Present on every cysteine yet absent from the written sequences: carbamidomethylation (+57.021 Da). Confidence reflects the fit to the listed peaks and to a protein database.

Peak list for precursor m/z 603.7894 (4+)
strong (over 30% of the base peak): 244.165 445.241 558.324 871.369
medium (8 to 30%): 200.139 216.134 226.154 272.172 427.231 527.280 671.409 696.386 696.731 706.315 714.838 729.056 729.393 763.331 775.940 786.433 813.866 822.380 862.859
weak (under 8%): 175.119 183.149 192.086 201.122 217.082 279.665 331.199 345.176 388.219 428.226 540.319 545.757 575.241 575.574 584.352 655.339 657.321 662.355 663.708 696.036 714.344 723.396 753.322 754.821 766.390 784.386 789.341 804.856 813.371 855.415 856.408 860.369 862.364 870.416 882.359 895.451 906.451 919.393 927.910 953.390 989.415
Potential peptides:
#1 SKES[+79.9663]LQEAGKSDANTDLIGGSPK | 98%
Modified residues: phosphorylation on S4 | Molecular formula: C96H163N28O42P | Calculated monoisotopic mass: 2411.1217 Da | Mass error: +2.8 ppm | Source protein: Monocarboxylate transporter 1 (Slc16a1, P53986) | Location: 210-232 | Protein's organism: Mus musculus | Residues the ladder does not order: S1-K2, S4-Q6, G9-A13, P22-K23
Assignments:
y2	244.165
y3	331.199
y4	388.219
y5	445.241
y6	558.324
y6²⁺	279.665
y7	671.409
y8	786.433
b2	216.134
b3	345.176
b6	753.322
b7	882.359
b8	953.390
b13²⁺	706.315
b14²⁺	763.331
b16²⁺	871.369
b17²⁺	927.910
y2-H2O	226.154
y5-H2O	427.231
y6-H2O	540.319
b5-H3PO4	527.280
b6-H3PO4	655.339
b7-H3PO4	784.386
b8-H3PO4	855.415
b13-H3PO4²⁺	657.321
b14-H3PO4²⁺	714.344
b14-NH3²⁺	754.821
b15-H2O²⁺	804.856
b16-H3PO4²⁺	822.380
b16-H2O²⁺	862.364
b16-NH3²⁺	862.859
b17-NH3²⁺	919.393
internal TD	217.082

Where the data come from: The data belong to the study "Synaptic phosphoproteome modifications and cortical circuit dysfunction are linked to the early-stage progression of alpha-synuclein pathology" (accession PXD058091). The sample was obtained from Mus musculus. Cleaved with trypsin. Instrument = Orbitrap Fusion Lumos; fragmentation = HCD.